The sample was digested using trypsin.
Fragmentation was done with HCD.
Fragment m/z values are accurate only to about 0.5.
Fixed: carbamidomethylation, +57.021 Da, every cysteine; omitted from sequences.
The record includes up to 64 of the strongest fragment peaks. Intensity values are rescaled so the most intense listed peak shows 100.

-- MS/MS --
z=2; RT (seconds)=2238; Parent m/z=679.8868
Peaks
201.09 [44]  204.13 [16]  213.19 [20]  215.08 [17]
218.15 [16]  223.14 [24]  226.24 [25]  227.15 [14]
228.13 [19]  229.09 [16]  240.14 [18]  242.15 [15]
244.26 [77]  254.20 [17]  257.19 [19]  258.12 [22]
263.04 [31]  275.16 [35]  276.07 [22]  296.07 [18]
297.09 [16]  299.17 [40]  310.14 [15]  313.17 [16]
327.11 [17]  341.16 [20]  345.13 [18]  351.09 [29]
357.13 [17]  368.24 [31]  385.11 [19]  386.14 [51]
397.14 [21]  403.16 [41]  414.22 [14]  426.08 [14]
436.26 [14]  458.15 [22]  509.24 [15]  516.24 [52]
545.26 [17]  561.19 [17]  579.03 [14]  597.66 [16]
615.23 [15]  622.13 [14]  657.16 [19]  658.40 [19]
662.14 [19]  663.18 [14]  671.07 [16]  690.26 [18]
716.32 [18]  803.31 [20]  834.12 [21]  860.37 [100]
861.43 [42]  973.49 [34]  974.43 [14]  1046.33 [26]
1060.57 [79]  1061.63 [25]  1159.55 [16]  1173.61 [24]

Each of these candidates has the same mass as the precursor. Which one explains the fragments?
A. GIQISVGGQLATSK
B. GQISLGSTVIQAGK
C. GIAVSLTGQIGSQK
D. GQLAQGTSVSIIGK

Candidate B: GQISLGSTVIQAGK.

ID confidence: secure, 99%
Fragment matches: 204.13 is y2, 275.16 is y3, 403.16 is y4, 516.24 is y5, 615.23 is y6, 716.32 is y7, 803.31 is y8, 860.37 is y9, 973.49 is y10, 1060.57 is y11, 1173.61 is y12, 299.17 is b3, 386.14 is b4, 257.19 is y3-H2O, 258.12 is y3-NH3, 385.11 is y4-H2O, 671.07 is precursor-H2O(2+), 861.43 is y9 M+1, 974.43 is y10 M+1, 1061.63 is y11 M+1